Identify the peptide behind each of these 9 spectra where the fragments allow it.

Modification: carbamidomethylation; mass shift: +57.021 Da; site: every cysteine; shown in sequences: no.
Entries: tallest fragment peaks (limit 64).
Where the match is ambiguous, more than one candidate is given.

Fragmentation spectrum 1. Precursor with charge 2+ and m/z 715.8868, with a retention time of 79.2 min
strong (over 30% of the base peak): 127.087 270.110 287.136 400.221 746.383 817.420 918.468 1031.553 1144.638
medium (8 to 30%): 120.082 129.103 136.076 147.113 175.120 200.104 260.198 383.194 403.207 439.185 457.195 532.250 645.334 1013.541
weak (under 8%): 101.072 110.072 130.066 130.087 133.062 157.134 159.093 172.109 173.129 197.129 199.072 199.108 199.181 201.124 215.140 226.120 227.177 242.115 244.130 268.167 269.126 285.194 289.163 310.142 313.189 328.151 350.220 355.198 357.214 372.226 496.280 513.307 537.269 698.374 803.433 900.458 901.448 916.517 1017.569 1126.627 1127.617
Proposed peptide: (+43.01)-DKILTATIENNR
Certainty: confident
Formula: C59H103N19O22 | Calculated monoisotopic mass: 1429.7525 Da
Matched peaks: 1031.55 y9; 918.47 y8; 287.14 b2; 817.42 y7; 400.22 b3; 1144.64 y10; 746.38 y6; 270.11 b2-NH3; 383.19 b3-NH3; 645.33 y5; 532.25 y4; 175.12 y1; 403.21 y3; 1013.54 y9-H2O; 372.23 a3; 199.18 IL-CO internal; 900.46 y8-H2O; 227.18 IL internal; 215.14 LT internal; 513.31 b4; 496.28 b4-NH3; 1126.63 y10-H2O; 289.16 y2; 901.45 y8-NH3; 269.13 b2-H2O; 1127.62 y10-NH3; 197.13 LT-H2O internal

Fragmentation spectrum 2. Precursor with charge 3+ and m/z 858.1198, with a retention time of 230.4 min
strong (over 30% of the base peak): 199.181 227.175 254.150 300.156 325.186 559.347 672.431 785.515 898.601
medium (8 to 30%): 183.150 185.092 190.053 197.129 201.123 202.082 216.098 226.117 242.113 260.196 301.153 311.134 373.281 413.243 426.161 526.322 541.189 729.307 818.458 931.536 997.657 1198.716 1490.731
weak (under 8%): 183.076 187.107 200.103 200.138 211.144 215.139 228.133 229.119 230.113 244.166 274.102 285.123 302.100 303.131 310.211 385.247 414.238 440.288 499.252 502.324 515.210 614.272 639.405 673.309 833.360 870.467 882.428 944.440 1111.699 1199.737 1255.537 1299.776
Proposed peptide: (+42.01)-VATAQDDVTGDGTTSNVLIIGELLK
Certainty: fairly confident
Formula: C110H186N28O42 | Calculated monoisotopic mass: 2571.3279 Da
Matched peaks: 898.60 y8; 559.35 y5; 672.43 y6; 785.52 y7; 300.16 IGE internal; 413.24 IIGE internal; 260.20 y2; 997.66 y9; 373.28 y3; 301.15 TAQ internal; 1299.78 y12; 1111.70 y10; 414.24 SNVL internal; 1255.54 b13-H2O; 274.10 TGD internal; 303.13 TSN internal; 440.29 NVLI internal; 502.32 y4

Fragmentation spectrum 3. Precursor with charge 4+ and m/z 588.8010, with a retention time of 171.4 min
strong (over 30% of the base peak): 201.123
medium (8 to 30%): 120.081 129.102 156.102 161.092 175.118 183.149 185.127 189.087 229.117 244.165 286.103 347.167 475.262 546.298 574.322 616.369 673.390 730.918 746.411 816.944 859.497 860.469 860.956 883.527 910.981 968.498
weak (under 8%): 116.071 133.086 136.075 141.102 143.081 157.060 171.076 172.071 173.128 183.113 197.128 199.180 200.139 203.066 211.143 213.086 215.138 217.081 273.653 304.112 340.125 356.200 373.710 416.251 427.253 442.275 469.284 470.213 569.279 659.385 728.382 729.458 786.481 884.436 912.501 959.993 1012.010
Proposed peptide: DITSDTSGDFRNALLSLAKGDR
Certainty: confident
Formula: C98H162N30O37 | Calculated monoisotopic mass: 2351.1717 Da
Matched peaks: 201.12 a2; 746.41 y7; 175.12 y1; 546.30 y5; 730.92 y13^2; 161.09 TS-CO internal; 229.12 b2; 910.98 y17^2; 859.50 y8; 968.50 y18^2; 189.09 TS internal; 120.08 immonium F; 185.13 AL internal; 286.10 TSD-H2O internal; 816.94 y15^2; 475.26 y4; 347.17 y3; 659.39 y6; 171.08 TS-H2O internal; 1012.01 y19^2; 304.11 TSD internal; 203.07 SD internal; 200.14 AK internal; 215.14 IT internal; 217.08 DT internal; 373.71 y7^2; 197.13 IT-H2O internal; 273.65 y5^2

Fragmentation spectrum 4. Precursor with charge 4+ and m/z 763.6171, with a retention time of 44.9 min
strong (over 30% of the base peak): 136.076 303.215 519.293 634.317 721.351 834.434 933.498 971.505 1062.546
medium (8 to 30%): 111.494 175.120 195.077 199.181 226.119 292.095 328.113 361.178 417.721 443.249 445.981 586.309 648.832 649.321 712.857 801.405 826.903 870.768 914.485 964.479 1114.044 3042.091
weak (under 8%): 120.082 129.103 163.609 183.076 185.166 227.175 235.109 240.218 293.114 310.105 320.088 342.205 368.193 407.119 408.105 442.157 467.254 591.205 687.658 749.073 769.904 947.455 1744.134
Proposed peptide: NPDDPQAQEKFQDLGAAYEVLSDSEKR picked at isotope +1
Certainty: fairly confident
Formula: C130H200N36O49 | Calculated monoisotopic mass: 3049.4265 Da
Matched peaks: 721.35 y6; 834.43 y7; 303.22 y2; 933.50 y8; 136.08 immonium Y; 519.29 y4; 1062.55 y9; 634.32 y5; 175.12 y1; 328.11 PDD internal; 226.12 PQ internal; 964.48 y17^2; 417.72 y7^2; 712.86 y13^2; 195.08 b2-NH3; 361.18 y6^2; 826.90 y15^2; 648.83 y11^2; 293.11 YE internal; 467.25 y8^2; 310.11 b3-NH3; 120.08 immonium F; 442.16 b4; 342.21 EVL internal; 235.11 AY internal

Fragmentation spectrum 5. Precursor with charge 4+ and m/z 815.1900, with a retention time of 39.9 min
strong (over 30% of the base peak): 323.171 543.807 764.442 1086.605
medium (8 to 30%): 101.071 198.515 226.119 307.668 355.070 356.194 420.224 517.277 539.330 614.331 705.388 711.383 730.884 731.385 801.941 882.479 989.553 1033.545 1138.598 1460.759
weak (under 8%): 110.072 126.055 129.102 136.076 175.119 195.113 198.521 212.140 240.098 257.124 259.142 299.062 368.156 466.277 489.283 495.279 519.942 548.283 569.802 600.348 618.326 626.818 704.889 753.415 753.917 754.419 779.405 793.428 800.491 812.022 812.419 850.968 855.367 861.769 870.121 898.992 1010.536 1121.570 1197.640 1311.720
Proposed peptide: KLQQQQQQQPPQPPPPPPQPPQPQPGPLR picked at isotope +1
Certainty: fairly confident
Formula: C146H230N44O41 | Calculated monoisotopic mass: 3255.7265 Da
Matched peaks: 543.81 y10^2; 1086.61 y10; 323.17 QPP internal; 764.44 y7; 1138.60 b9; 517.28 PPQPP internal; 989.55 y9; 1460.76 b12; 731.39 b12^2 isotope; 226.12 QP internal; 539.33 y5; 801.94 y15^2; 614.33 PPQPPP internal; 420.22 PPQP internal; 730.88 b12^2; 705.39 y13^2 isotope; 882.48 b7; 101.07 immonium Q; 195.11 PP internal; 1121.57 b9-NH3; 754.42 b6; 1010.54 b8; 753.92 y14^2 isotope; 257.12 QQ internal; 898.99 y17^2; 704.89 y13^2; 175.12 y1; 1311.72 y12; 753.42 y14^2; 779.41 b13^2; 495.28 y9^2; 548.28 PQPPQ internal; 569.80 b9^2; 793.43 y15-NH3^2; 1197.64 y11-NH3; 618.33 b10^2

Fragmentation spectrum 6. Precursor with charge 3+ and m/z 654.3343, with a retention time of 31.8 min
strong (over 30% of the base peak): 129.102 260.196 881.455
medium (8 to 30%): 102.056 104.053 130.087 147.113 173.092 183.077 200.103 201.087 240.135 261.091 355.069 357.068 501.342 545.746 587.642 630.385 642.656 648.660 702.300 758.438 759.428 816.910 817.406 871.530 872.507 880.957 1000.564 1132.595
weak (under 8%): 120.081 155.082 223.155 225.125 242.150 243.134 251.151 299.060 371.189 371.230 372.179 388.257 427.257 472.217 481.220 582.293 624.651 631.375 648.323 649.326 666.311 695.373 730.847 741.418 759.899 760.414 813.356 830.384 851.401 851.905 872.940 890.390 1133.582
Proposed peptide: AQ(+0.98)KDEEKMEIQEIQLK
Certainty: leaning
Runners-up: AQKDEEKMEIQ(+0.98)EIQLK [doubtful]
Matched peaks (best match): 129.10 y1-H2O; 260.20 y2; 147.11 y1; 587.64 y14^3; 173.09 a2; 183.08 b2-H2O; 648.66 p-NH3^3; 130.09 y1-NH3; 758.44 y6; 201.09 b2; 880.96 y14^2; 816.91 y13^2; 545.75 b9^2; 102.06 immonium E; 702.30 b6; 104.05 immonium M; 630.39 y5; 1000.56 y8; 871.53 y7; 501.34 y4; 261.09 ME internal; 427.26 y7-H2O^2; 371.23 y3-NH3; 481.22 b8^2; 851.91 b14^2 isotope; 813.36 b7-NH3; 830.38 b7; 648.32 p-H2O^3; 388.26 y3; 741.42 y6-NH3; 225.13 EI-H2O internal; 730.85 b12^2; 243.13 EI internal; 242.15 IQ internal; 666.31 b11^2; 472.22 b8-H2O^2; 851.40 b14^2

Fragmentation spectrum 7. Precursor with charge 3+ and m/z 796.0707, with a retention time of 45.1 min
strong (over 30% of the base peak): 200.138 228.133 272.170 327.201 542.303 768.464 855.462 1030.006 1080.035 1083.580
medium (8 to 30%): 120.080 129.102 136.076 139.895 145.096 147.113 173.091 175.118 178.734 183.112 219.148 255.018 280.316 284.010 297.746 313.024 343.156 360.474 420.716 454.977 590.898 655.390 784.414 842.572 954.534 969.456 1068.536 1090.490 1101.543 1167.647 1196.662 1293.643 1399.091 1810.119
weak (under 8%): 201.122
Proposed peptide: NLVFEDNDNKLEVAELNGVPR picked at isotope +1
Certainty: fairly confident
Formula: C103H165N29O36 | Calculated monoisotopic mass: 2384.1972 Da
Matched peaks: 1030.01 y18^2; 200.14 a2; 327.20 b3; 228.13 b2; 855.46 y8; 1083.58 y10; 542.30 y5; 272.17 y2; 1196.66 y11; 954.53 y9; 655.39 y6; 120.08 immonium F; 175.12 y1

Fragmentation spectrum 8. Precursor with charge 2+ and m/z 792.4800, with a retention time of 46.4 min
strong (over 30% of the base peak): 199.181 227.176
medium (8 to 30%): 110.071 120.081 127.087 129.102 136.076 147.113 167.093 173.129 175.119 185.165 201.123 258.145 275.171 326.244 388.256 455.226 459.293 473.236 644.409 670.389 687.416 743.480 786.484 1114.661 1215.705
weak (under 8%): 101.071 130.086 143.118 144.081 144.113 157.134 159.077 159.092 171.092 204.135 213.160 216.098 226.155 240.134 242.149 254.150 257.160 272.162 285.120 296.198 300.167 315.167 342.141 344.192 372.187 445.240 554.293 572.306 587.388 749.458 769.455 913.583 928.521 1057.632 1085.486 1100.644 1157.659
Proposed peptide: (+43.01)-ILVTGGSGLVGKAIQK
Certainty: confident
Formula: C70H126N20O21 | Calculated monoisotopic mass: 1582.9406 Da
Matched peaks: 129.10 a1; 644.41 y6; 258.15 y2-NH3; 459.29 y4; 147.11 y1; 1215.71 y13; 743.48 y7; 275.17 y2; 1114.66 y12; 388.26 y3; 257.16 y2-H2O; 130.09 y1-NH3; 101.07 immonium Q; 913.58 y9; 216.10 TGG internal; 587.39 y5; 1057.63 y11; 315.17 VTGG internal

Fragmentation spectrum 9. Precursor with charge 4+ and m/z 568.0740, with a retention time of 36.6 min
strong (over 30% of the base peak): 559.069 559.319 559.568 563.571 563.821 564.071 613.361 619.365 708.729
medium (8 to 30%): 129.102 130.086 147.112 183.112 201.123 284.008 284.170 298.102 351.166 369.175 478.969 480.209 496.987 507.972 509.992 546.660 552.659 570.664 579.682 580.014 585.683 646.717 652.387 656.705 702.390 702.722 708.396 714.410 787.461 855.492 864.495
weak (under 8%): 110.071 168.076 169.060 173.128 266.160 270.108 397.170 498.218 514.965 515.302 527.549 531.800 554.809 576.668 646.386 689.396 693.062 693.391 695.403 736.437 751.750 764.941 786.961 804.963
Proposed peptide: QGEVTVLSVGRFRVTKVEHK
Certainty: confident
Formula: C100H169N31O29 | Calculated monoisotopic mass: 2268.2702 Da
Matched peaks: 563.82 p-H2O^4 isotope; 619.37 y16^3; 564.07 p-H2O^4 2nd isotope; 563.57 p-H2O^4; 708.73 b19^3 isotope; 652.39 y17^3; 585.68 y15^3; 708.40 b19^3; 552.66 y14^3; 129.10 y1-H2O; 298.10 b3-NH3; 147.11 y1; 714.41 y19^3; 284.17 y2; 201.12 VT internal; 183.11 VT-H2O internal; 130.09 y1-NH3; 695.40 y18^3; 169.06 b2-NH3; 266.16 y2-H2O; 110.07 immonium H; 498.22 b5-NH3; 173.13 VT-CO internal; 168.08 b2-H2O; 515.30 y13^3 isotope; 554.81 b11-H2O^2; 397.17 b4-NH3; 514.97 y13^3

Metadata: Organism: Homo sapiens. Protease for the digest: trypsin. The spectra were recorded with HCD fragmentation.